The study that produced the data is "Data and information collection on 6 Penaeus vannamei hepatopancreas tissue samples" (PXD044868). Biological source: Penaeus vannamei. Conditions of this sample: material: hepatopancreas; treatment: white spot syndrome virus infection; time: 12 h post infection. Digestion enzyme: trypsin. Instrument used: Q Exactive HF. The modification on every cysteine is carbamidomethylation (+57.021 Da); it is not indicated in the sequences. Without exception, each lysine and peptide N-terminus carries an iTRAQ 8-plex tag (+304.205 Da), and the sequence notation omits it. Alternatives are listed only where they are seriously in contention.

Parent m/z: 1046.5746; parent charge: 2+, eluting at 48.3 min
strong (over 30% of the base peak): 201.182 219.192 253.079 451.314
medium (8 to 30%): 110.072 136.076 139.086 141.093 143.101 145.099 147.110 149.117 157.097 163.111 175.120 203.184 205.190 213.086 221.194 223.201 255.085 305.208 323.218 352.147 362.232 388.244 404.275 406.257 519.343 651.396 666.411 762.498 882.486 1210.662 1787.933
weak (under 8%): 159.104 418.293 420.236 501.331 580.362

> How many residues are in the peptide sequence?
Length: 13 residues.

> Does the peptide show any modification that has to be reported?
No, there is none to report.

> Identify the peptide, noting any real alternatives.
TIFSEPDSFIAEK
Confidence in the match: confident

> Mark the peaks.
406.26 b1, 451.31 y1, 501.33 b2-H2O, 519.34 b2, 580.36 y2, 651.40 y3, 666.41 b3, 882.49 b5, 1210.66 y8

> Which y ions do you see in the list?
y1, y2, y3 and y8.

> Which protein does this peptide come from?
Triosephosphate isomerase (C7M84_025338, A0A3R7QX74), residues 176 to 188 (other genes whose proteins hold it: 1).

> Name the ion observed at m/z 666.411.
The peak at m/z 666.411 is the ion b3, which here means the first 3 residues (TIF), charge 1+.

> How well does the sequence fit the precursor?
We calculate m/z 1046.5747, so the error is -0.1 ppm.